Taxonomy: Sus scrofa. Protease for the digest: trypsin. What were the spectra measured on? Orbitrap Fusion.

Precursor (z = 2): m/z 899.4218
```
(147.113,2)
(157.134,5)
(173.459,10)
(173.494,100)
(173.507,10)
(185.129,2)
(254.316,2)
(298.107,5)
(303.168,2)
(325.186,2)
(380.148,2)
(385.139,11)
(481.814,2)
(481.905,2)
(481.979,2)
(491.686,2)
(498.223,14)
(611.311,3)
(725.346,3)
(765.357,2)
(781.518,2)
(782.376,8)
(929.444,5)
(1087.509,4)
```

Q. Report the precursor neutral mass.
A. It is 1796.829 Da, since (m/z − 1.00728) × 2 gives that value.

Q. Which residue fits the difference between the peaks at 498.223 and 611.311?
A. The peaks are 113.088 apart, matching leucine or isoleucine (L/I) with residue mass 113.084.

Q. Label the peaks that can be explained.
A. 498.223 is y4, 385.139 is y3, 782.376 is y7, 157.134 is a2, 929.444 is y8, 298.107 is y2, 1087.509 is y10, 611.311 is y5, 725.346 is y6, 185.129 is b2, 380.148 is int YDT, 147.113 is y1

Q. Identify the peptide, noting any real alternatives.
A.
1. ALYDTFSAFGNILSC[+47.9847]K (confidence 90%)

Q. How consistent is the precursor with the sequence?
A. Theoretical m/z 899.4218; mass error 0.0 ppm.